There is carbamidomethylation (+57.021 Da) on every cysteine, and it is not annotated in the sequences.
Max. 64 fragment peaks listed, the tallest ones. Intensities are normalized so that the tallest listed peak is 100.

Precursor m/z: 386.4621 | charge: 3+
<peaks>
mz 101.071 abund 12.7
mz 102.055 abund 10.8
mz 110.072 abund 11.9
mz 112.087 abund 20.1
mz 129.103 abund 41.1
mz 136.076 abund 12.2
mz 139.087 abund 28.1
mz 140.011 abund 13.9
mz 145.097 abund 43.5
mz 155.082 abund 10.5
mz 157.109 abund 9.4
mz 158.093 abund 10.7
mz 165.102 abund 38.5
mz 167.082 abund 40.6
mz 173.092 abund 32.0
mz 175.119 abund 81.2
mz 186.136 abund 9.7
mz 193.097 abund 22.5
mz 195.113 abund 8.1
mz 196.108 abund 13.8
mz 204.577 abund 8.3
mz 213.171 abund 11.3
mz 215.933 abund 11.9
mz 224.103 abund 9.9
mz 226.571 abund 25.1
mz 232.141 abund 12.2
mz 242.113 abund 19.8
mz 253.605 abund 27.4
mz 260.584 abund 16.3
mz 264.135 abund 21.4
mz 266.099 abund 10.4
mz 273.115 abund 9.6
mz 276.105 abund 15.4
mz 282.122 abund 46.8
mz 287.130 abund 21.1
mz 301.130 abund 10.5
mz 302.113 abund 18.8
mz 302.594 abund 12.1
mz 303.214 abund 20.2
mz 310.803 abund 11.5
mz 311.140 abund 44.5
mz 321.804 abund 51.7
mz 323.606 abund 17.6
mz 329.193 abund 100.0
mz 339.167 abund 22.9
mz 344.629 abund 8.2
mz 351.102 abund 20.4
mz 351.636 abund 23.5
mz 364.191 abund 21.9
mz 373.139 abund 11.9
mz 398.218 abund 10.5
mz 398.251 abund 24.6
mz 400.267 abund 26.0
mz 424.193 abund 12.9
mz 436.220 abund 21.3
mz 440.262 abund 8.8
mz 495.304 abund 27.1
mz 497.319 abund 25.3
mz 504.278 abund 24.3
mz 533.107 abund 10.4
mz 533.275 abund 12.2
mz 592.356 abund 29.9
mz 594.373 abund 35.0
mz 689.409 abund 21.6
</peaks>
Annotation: no ion series assigned
Possible peptides: unassigned
Precursor neutral mass: 1156.364 Da

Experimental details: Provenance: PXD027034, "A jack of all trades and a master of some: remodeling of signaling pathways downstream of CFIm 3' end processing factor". Derived from Homo sapiens. Sample conditions: material: cultured cells (cell line). The instrument was Q Exactive HF.